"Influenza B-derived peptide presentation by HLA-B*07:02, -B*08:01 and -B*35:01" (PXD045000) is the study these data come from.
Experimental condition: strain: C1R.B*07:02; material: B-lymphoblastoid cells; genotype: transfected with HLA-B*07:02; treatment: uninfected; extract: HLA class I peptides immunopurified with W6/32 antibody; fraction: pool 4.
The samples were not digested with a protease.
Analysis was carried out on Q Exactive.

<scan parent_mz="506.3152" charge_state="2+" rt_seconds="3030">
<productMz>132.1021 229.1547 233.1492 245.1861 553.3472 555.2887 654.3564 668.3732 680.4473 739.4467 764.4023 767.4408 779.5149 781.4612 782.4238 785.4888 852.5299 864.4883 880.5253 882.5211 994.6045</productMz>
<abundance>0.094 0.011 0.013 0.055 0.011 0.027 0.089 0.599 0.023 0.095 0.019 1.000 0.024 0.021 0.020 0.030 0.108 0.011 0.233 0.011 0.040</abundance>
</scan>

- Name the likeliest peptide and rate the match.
  LPRSVDVIL (high, 99%)

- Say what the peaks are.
  b7 767.4408
b6 668.3732
b8 880.5253
a8 852.5299
a7 739.4467
y1 132.1021
int(PRSVDV) 654.3564
y2 245.1861
int(PRSVD) 555.2887
b5 553.3472

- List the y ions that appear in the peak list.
  y1 and y2.

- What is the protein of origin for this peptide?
  DNA replication licensing factor MCM3 (MCM3, P25205), residues 213 to 221.

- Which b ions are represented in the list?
  b5, b6, b7 and b8.

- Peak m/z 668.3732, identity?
  At m/z 668.3732 the ion is b6, which denotes the first 6 residues (LPRSVD), charge 1+.